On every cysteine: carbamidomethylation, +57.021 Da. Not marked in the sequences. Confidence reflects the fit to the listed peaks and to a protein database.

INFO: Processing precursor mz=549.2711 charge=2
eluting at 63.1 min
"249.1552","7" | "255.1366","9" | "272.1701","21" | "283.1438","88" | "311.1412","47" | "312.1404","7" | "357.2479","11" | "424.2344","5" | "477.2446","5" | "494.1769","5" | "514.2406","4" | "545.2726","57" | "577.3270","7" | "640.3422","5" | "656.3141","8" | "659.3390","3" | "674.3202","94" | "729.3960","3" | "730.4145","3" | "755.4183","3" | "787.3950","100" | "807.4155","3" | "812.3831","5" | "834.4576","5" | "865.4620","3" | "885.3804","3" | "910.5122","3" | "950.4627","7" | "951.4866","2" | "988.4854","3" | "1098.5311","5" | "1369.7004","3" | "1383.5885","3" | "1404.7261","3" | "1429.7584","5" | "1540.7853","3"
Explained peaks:
* 272.1701 = y2
* 545.2726 = y5
* 674.3202 = y6
* 787.3950 = y7
* 950.4627 = y8
* 311.1412 = b2
* 656.3141 = y6-H2O
* 283.1438 = a2
Possible identities:
1. FYIEGSEPR (confidence 99%)
PTMs: none; Chemical formula: C50H72N12O16; Calculated monoisotopic mass: 1096.5189 Da; Precursor error: +7.9 ppm; Share of listed intensity explained: 77%; Cleavages seen: 5 of 8; Observed mass: 1096.528 Da; Order not shown by the fragments: G5-E7, P8-R9

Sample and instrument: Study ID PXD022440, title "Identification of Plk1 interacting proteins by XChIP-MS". Sample organism: Xenopus laevis. Experimental condition: material: chromatin immunoprecipitate from sperm nuclei replicated in egg extract; extract: formaldehyde cross-linked chromatin immunoprecipitation, in-gel tryptic digest. The peptides come from proteins digested with trypsin. These spectra were measured on TripleTOF 4600.